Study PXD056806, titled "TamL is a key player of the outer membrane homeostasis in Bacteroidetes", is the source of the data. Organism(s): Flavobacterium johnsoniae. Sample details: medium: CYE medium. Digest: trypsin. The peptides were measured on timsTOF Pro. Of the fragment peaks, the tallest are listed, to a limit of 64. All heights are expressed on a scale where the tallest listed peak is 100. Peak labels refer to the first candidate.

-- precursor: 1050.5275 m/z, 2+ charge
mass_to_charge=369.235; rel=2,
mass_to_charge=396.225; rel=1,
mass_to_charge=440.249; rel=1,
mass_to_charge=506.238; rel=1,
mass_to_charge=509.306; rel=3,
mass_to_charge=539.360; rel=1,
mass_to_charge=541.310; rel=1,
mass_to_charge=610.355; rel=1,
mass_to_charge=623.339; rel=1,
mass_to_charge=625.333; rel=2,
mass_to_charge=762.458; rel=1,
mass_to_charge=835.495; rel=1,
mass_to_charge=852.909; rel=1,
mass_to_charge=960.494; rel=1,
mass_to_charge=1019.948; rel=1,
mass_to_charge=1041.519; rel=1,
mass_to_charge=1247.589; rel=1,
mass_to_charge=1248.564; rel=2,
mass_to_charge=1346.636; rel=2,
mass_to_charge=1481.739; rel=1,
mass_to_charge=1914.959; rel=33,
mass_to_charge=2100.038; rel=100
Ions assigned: 1247.589 (y10); 1346.636 (y11 +V); 852.909 (y15^2); 1914.959 (y17 +PL); 396.225 (b4); 509.306 (b5 +I); 610.355 (b6 +T); 1041.519 (p-H2O^2); 2100.038 (p)
Rank 1: GQPLITGSVLTFEHSENDR
Certainty: strong
Modifications: none
Chemical formula: C90H142N26O32
Share of listed intensity explained: 90%
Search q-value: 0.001
Protein match: Phosphoribosylformylglycinamidine synthase (purL, A0A1J7BM76)
Position in protein: 334-352
Protein's organism: Flavobacterium johnsoniae
Neutral mass: 2099.040 Da
Order not shown by the fragments: G1-Q2, P3-L4, G7-S8, L10-R19